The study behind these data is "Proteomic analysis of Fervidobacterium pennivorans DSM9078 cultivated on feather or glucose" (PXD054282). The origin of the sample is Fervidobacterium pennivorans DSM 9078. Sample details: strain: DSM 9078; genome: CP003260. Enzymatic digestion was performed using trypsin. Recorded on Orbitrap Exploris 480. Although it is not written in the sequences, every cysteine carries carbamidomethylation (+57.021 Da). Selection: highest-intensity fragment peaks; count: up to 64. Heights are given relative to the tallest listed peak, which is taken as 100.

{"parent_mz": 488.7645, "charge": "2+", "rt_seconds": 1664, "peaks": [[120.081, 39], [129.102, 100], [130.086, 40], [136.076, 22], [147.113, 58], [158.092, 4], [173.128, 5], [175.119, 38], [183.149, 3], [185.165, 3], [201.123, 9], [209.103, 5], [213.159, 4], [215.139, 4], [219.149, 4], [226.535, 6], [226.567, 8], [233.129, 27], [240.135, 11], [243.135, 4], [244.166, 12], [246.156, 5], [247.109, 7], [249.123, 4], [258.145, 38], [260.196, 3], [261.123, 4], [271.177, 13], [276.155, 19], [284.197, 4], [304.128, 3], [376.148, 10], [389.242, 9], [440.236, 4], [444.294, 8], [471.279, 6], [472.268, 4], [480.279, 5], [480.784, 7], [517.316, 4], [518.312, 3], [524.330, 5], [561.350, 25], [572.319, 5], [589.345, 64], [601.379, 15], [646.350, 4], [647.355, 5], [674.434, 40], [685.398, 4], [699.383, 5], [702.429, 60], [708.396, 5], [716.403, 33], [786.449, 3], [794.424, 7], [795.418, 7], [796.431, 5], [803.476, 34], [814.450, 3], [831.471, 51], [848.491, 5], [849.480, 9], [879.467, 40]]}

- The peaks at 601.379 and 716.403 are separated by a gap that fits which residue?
  The peaks are 115.024 apart, matching aspartate (D) with residue mass 115.027.

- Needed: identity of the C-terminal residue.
  Arginine, symbol R.

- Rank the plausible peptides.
  PYDLNKAR
Estimated confidence: high

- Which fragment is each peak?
  imm(Y) 136.08; y1-17 158.09; y1 175.12; a2 233.13; y2 246.16; b2 261.12; b3 376.15; y7^2 440.24; y5 601.38; y6-17 699.38; y6 716.40; y7 879.47

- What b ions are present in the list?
  b2 and b3.

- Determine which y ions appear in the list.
  y1, y2, y5, y6 and y7.

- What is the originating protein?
  ABC-type dipeptide transport system, periplasmic component (Ferpe_1837, H9UEE5), residues 371 to 378.

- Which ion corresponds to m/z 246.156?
  m/z 246.156 is labelled y2, which refers to the last 2 residues (AR), charge 1+.